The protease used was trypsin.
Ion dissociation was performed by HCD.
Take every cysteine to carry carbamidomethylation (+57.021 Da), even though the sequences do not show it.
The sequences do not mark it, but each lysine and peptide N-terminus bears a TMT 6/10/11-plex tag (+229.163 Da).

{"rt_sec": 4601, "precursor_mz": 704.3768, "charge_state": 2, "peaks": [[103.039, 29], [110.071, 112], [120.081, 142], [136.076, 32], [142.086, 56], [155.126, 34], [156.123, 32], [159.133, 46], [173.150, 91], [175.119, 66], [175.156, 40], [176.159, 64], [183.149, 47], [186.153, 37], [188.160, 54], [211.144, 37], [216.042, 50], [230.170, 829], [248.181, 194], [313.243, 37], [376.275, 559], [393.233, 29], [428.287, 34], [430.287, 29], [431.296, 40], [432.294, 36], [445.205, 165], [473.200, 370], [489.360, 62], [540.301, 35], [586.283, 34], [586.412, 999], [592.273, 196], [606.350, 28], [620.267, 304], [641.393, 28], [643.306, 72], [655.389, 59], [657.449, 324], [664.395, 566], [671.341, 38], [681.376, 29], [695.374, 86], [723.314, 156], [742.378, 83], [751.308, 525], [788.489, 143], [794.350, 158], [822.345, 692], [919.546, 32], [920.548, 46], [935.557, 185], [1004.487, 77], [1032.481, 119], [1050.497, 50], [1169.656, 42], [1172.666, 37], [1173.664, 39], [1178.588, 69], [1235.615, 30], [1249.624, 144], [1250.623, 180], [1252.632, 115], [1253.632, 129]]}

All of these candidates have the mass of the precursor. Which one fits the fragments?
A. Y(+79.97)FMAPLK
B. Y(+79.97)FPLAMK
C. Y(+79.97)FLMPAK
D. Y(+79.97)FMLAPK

It is A, Y(+79.97)FMAPLK.

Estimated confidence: 99%
Interpreted peaks: 120.08 [imm. F], 136.08 [imm. Y], 183.15 [internal-PL-CO], 211.14 [internal-PL], 216.04 [imm. Y(ph)], 230.17 [tag ion], 376.28 [y1], 445.21 [a1], 473.20 [b1], 489.36 [y2], 586.41 [y3], 592.27 [a2], 620.27 [b2], 655.39 [precursor-H3PO4++], 657.45 [y4], 695.37 [precursor-H2O++], 723.31 [a3], 751.31 [b3], 788.49 [y5], 794.35 [a4], 822.35 [b4], 935.56 [y6], 1004.49 [a6], 1032.48 [b6]